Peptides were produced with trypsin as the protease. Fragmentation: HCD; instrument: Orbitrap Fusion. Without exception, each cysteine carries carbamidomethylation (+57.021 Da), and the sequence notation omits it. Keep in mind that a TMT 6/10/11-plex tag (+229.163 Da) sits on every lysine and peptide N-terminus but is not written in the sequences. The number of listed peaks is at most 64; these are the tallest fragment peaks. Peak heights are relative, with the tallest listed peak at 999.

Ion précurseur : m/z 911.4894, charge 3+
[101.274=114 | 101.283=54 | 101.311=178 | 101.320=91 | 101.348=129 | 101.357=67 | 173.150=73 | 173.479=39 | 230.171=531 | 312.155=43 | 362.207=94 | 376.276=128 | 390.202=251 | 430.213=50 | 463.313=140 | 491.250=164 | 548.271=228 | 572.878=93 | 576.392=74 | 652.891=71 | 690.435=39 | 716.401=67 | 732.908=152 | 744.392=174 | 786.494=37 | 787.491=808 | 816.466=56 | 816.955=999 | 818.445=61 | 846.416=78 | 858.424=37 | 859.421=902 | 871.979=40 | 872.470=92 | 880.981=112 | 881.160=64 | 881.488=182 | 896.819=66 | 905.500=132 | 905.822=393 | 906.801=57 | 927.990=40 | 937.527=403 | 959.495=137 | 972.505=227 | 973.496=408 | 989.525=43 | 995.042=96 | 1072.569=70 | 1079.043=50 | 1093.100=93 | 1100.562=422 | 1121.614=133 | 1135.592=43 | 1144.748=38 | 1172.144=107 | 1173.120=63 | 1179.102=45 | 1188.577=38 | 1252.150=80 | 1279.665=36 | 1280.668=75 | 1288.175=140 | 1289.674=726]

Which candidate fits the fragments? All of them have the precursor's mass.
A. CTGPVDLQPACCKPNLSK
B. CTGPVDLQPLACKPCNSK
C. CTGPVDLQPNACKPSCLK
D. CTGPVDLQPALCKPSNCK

Choice A (CTGPVDLQPACCKPNLSK).

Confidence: almost certain, 99%
Matched peaks:
ion	m/z
y1	376.276
y2	463.313
y3	576.392
y4	690.435
y5	787.491
y6	1144.748
y6^2+	572.878
y7^2+	652.891
y8^2+	732.908
y10^2+	816.955
y11^2+	880.981
y12^2+	937.527
y13^2+	995.042
y15^2+	1093.100
y16^2+	1121.614
y17^2+	1172.144
b1	390.202
b2	491.250
b3	548.271
b5	744.392
b6	859.421
b7	972.505
b8	1100.562
b13^2+	973.496
b15^2+	1079.043
b16^2+	1135.592
b17^2+	1179.102
y11-H2O^2+	871.979
y11-NH3^2+	872.470
a1	362.207
a5	716.401
a8	1072.569
parent-NH3^3+	905.822
int PVD	312.155
int PACCK	846.416
whole tag	230.171
y11^2+ M+1	881.488